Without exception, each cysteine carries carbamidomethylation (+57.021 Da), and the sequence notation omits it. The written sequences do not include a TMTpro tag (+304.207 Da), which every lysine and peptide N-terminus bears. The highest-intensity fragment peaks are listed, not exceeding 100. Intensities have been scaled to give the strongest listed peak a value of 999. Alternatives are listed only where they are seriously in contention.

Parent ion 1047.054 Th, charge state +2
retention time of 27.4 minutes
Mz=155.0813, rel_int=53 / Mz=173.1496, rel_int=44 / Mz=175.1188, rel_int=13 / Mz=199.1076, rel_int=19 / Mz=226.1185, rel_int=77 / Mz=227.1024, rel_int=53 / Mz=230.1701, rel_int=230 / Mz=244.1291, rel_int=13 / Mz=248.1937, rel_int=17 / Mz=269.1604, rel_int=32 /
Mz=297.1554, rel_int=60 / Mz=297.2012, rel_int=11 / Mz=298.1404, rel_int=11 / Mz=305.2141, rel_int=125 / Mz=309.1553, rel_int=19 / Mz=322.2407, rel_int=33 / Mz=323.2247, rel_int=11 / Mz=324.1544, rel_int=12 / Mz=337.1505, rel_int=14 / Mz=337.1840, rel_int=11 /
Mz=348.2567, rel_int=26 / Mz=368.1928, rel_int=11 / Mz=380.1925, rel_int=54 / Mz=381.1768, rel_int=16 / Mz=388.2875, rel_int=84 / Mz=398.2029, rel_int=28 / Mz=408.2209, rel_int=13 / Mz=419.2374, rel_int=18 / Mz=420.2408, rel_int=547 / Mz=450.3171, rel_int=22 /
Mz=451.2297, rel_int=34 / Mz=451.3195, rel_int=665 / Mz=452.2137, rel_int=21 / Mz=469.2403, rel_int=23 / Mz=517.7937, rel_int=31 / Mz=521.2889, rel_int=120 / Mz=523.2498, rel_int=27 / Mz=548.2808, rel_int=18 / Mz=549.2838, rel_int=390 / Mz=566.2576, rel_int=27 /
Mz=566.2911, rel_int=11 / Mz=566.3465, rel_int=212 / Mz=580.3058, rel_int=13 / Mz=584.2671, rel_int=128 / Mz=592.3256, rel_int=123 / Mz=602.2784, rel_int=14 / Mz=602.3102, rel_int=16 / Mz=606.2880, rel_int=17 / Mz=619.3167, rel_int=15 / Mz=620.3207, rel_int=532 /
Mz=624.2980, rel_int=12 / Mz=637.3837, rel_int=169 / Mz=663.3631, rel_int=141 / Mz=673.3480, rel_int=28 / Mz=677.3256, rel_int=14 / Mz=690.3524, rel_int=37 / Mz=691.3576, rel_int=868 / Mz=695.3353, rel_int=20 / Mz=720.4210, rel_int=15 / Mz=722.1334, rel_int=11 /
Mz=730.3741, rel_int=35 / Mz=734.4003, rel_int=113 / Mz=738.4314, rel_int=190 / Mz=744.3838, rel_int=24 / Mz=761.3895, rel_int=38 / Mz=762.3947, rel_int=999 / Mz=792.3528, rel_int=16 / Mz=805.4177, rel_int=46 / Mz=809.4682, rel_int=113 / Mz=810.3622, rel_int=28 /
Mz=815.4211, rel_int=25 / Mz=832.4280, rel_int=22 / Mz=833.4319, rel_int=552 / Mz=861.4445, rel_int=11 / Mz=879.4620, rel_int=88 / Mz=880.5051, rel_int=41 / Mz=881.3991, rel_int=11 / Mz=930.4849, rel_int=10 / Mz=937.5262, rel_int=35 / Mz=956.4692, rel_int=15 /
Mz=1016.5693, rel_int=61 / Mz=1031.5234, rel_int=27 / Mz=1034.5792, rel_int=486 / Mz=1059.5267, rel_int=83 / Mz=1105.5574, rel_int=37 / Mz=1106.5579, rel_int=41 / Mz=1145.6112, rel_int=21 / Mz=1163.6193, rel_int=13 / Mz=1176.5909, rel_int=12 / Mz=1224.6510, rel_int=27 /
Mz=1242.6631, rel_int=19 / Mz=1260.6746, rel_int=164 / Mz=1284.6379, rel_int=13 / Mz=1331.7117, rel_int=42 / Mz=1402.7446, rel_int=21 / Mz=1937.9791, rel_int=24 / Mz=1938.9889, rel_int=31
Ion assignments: 762.39 -> b5; 691.36 -> b4; 451.32 -> y1; 833.43 -> b6; 420.24 -> b1; 620.32 -> b3; 1034.58 -> y8; 549.28 -> b2; 566.35 -> y2; 738.43 -> y4; 637.38 -> y3; 1260.67 -> y10; 663.36 -> a4; 305.21 -> tag ion; 592.33 -> a3; 521.29 -> a2; 734.40 -> a5; 809.47 -> y5; 1059.53 -> b8; 226.12 -> internal-PGA; 1016.57 -> y8-H2O; 297.16 -> internal-PGAA; 227.10 -> internal-PE; 155.08 -> internal-PG; 1331.71 -> y11; 880.51 -> y6; 937.53 -> y7; 517.79 -> y8++; 673.35 -> b4-H2O; 398.20 -> internal-PGAAT; 523.25 -> internal-PEPGAA; 815.42 -> b6-H2O; 744.38 -> b5-H2O; 469.24 -> internal-PGAATA; 1402.74 -> y12; 1145.61 -> y9-H2O; 452.21 -> internal-PEPGA; 1242.66 -> y10-H2O; 199.11 -> internal-PE-CO; 602.31 -> b3-H2O; 381.18 -> internal-PEPG; 720.42 -> y4-H2O; 244.13 -> internal-AAT; 1163.62 -> y9; 1284.64 -> b11; 324.15 -> internal-PEP; 298.14 -> internal-APE; 930.48 -> b7
Proposed peptide: DEAAAAPEPGAATADK (firm, 99%)
PTMs: only the fixed ones; Chemical formula: C77[13C]14H147N19[15N]4O32; Calculated mass: 2092.0934 Da; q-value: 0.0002; Taxon: Rattus norvegicus; Residues the ladder does not order: none

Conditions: The sample comes from Rattus norvegicus. Sample conditions: material: whole brain. Proteins were digested with trypsin. MS/MS on Orbitrap Fusion, fragmentation by HCD.